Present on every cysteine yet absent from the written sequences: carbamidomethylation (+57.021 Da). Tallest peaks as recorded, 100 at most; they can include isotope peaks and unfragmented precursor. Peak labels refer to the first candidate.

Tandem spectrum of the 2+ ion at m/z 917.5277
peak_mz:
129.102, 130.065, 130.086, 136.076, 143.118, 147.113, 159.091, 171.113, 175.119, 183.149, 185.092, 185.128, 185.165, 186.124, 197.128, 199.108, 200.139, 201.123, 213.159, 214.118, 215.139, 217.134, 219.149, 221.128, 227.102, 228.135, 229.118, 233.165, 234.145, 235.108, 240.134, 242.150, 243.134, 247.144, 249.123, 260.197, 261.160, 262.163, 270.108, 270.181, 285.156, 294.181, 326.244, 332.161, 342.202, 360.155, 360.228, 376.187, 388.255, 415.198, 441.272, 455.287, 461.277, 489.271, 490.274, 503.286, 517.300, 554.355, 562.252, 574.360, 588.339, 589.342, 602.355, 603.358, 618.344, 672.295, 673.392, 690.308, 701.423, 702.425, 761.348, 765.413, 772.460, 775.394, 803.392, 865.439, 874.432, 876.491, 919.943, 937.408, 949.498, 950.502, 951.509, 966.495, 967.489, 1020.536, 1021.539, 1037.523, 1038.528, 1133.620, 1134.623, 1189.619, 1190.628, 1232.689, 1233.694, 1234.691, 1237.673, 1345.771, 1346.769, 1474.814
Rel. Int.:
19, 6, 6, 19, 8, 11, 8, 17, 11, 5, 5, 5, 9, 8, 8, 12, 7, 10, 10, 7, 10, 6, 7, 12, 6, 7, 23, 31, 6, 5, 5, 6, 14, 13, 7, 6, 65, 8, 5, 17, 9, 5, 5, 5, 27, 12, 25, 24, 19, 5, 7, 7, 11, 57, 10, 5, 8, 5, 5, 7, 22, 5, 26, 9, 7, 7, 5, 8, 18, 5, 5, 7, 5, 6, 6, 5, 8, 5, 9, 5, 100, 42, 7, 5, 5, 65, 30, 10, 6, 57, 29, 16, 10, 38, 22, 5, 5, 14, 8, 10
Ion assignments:
  147.113 y1+ +K
  260.197 y2+ +L
  388.255 y4+ +GA
  517.300 y5+ +E
  618.344 y6+ +T
  765.413 y7+ +F
  949.498 y9+ +PS
  1020.536 y10+ +A
  1133.620 y11+ +I
  1232.689 y12+ +V
  1345.771 y13+ +I
  673.392 y13++
  1474.814 y14+ +E
  261.160 b2+ +IF
  360.228 b3+ +V
  489.271 b4+ +E
  602.355 b5+ +I
  701.423 b6+ +V
  129.102 y1-H2O+
  130.086 y1-NH3+
  233.165 a2+
  461.277 a4+
  574.360 a5+
  185.092 PS internal
  185.128 IA internal
  185.165 IV-CO internal
  201.123 VE-CO internal
  213.159 IV internal
  215.139 EI-CO internal
  219.149 FV-CO internal
  221.128 FT-CO internal
  229.118 VE internal
  235.108 SF internal
  242.150 GAL internal
  243.134 EI internal
  247.144 FV internal
  249.123 FT internal
  326.244 IVI internal
  332.161 PSF internal
  342.202 VEI internal
  376.187 FVE internal
  441.272 VEIV internal
  455.287 EIVI internal
  562.252 PSFTE internal
  262.163 b2+ isotope
  490.274 b4+ isotope
  603.358 b5+ isotope
  702.425 b6+ isotope
  950.502 y9+ isotope
  951.509 y9+ 2nd isotope
  1021.539 y10+ isotope
  1134.623 y11+ isotope
  1233.694 y12+ isotope
  1234.691 y12+ 2nd isotope
  1346.769 y13+ isotope
Interpretation: IFVEIVIAPSFTEGALK
Confidence: confident
Alternative assignments: none in contention
Monoisotopic mass: 1833.0288 Da | Error: +6.6 ppm | Explained intensity: 74% | Bonds covered: 13 of 16 | Measured neutral mass: 1833.041 Da

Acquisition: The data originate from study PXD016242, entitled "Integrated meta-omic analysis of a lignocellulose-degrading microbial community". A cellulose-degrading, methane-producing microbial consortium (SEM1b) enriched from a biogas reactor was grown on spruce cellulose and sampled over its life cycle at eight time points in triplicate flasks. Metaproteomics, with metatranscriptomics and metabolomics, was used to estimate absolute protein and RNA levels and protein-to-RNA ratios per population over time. Sample details: organism: SEM1b microbial consortium (Ruminiclostridium thermocellum, Coprothermobacter proteolyticus, Methanothermobacter thermautotrophicus and others); material: cells from culture; medium: spruce cellulose medium; time: 23 h. The peptides result from digestion with trypsin. Note that the data were acquired on Q Exactive with HCD fragmentation.